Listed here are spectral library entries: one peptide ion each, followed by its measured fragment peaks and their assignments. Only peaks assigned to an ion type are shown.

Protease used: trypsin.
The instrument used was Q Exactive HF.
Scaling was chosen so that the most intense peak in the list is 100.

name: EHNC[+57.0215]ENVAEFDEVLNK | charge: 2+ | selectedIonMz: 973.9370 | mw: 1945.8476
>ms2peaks
147.11;30 y1
228.14;10 int LN
239.12;11 a2
244.13;24 y2-NH3
245.08;14 int DE
249.10;55 b2-H2O
261.16;80 y2
263.10;8 int FD
267.11;100 b2
275.08;10 int NC[+57.0215]
363.14;27 b3-H2O
374.24;58 y3
381.15;35 b3
392.15;18 int EFD
404.12;8 int NC[+57.0215]E
473.31;20 y4
523.17;12 b4-H2O
541.18;11 b4
602.35;21 y5
652.22;13 b5-H2O
670.22;15 b5
717.38;14 y6
766.26;21 b6-H2O
767.25;16 b6-NH3
784.27;17 b6
864.45;18 y7
883.34;34 b7
936.37;9 b8-H2O
954.38;19 b8
964.93;16 prec-H2O++
993.49;16 y8
1064.53;41 y9
1083.42;21 b9
1163.60;9 y10
1277.63;16 y11
1345.52;8 b11
1346.52;10 b11 isotope
1456.55;8 b12-H2O
1474.57;15 b12
1566.71;10 y13
1567.73;11 y13 isotope
1680.75;20 y14
$$$$
Probability: 0.99

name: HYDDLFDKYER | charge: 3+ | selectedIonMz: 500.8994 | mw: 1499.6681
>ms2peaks
110.07;100 imm H
112.09;3 imm R-NH3
120.08;96 imm F
136.08;32 imm Y
158.09;3 y1-NH3
175.12;35 y1
231.06;5 int DD
235.11;3 int FD-CO
244.13;6 int DK
263.10;3 int FD
273.14;22 a2
289.65;5 y4-NH3++
298.17;5 y4++
301.13;22 b2
304.16;9 y2
344.15;5 int DDL
355.68;3 y5++
394.13;6 int YDD
398.15;3 b3-H2O
416.16;3 b3
429.21;7 y6++
450.20;3 y3-NH3
467.23;34 y3
485.75;4 y7++
513.17;9 b4-H2O
531.18;24 b4
543.27;3 y8++
543.77;4 y8++ isotope
595.32;29 y4
600.78;5 y9++
601.28;5 y9++ isotope
616.27;7 a5
626.26;4 b5-H2O
644.27;17 b5
682.31;3 y10++
693.32;4 y5-NH3
710.35;32 y5
857.42;16 y6
906.36;3 b7
970.50;3 y7
1085.53;3 y8
1200.55;3 y9
$$$$
Probability: 0.99

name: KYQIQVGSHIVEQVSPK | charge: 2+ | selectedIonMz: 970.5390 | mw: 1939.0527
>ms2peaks
136.08;11 imm Y
147.11;23 y1
226.16;22 y2-H2O
242.15;16 int QI
244.17;100 y2
292.13;30 int YQ
292.17;11 b2
331.20;87 y3
402.21;18 b3-H2O
403.20;14 b3-NH3
405.21;12 int YQI
420.22;36 b3
430.27;17 y4
505.31;21 a4
521.28;11 b9++
533.31;28 b4
558.33;19 y5
577.82;10 b10++
644.34;10 b5-NH3
661.37;17 b5
687.37;23 y6
691.88;17 b12++
755.91;24 b13++
756.41;29 b13++ isotope
760.44;29 b6
760.93;9 y14++
786.44;24 y7
805.44;13 b14++
816.45;21 y15-NH3++
824.96;16 y15++
840.45;14 b15-NH3++
848.95;15 b15++
899.53;16 y8
906.49;18 y16++
961.53;16 prec-H2O++
962.03;26 prec-NH3++
1036.57;19 y9
1041.55;13 b9
1123.62;14 y10
1126.64;8 a10
1154.64;17 b10
1180.63;82 y11
1253.71;16 b11
1279.70;45 y12
1382.74;17 b12
1390.74;22 y13-NH3
1407.76;37 y13
1510.80;13 b13
1520.85;26 y14
1609.88;20 b14
1678.91;9 b15-H2O
1696.91;16 b15
1697.91;20 b15 isotope
$$$$
Probability: 0.99

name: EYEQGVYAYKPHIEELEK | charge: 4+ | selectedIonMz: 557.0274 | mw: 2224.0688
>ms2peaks
258.15;31 y2-H2O
265.12;42 a2
275.10;21 b2-H2O
293.11;10 b2
297.12;23 int EQG-H2O
315.13;8 int EQG
320.16;9 int GVY
389.24;10 y3
391.20;8 int GVYA
398.17;8 int YAY
404.15;8 b3-H2O
449.24;10 y7++
488.76;8 y8-H2O++
497.77;27 y8++
507.27;16 y12+++
518.28;10 y4
561.81;19 y9++
606.29;9 int PHIEE
647.33;14 y5
678.86;35 y11++
719.37;13 int PHIEEL
897.47;12 y7
976.51;10 y8-H2O
994.52;100 y8
1122.62;9 y9
$$$$
Probability: 0.99